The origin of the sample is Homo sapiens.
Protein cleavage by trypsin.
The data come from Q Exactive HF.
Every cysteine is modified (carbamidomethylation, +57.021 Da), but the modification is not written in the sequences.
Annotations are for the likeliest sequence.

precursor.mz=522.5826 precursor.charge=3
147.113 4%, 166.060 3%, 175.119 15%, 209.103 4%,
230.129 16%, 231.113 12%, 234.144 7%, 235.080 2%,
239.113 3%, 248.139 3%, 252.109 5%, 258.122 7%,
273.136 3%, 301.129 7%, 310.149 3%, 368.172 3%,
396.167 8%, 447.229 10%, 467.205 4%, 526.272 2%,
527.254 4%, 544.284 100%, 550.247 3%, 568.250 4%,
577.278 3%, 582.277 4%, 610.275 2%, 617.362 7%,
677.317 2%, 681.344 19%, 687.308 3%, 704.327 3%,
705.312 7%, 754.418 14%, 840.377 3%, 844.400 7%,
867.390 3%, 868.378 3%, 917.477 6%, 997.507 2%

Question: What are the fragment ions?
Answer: 544.284 = y5, 681.344 = y6, 175.119 = y1, 447.229 = y4, 396.167 = b3-NH3, 844.400 = y7, 705.312 = b6-NH3, 258.122 = b2-H2O, 301.129 = internal-HY, 209.103 = internal-HA, 527.254 = y5-NH3, 568.250 = b5-NH3, 467.205 = b4-NH3, 273.136 = internal-HY-CO, 868.378 = b7-NH3, 248.139 = a2, 239.113 = internal-TH, 687.308 = b12-H2O 2+, 310.149 = internal-HAT, 704.327 = b6-H2O, 867.390 = b7-H2O, 577.278 = y10 2+, 526.272 = y5-H2O

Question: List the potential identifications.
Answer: QFHATHYHPSNAR
Conf.: near certain, 99%

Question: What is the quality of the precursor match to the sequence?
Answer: Theory gives m/z 522.5834; the error is then -1.5 ppm.

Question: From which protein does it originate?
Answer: Presequence protease, mitochondrial (PITRM1, Q5JRX3), residues 252 to 264.

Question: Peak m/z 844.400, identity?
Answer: The peak at m/z 844.400 belongs to y7, i.e. the last 7 residues (YHPSNAR), charge 1+.

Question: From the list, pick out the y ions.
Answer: y1, y4, y5, y6, y7 and y10.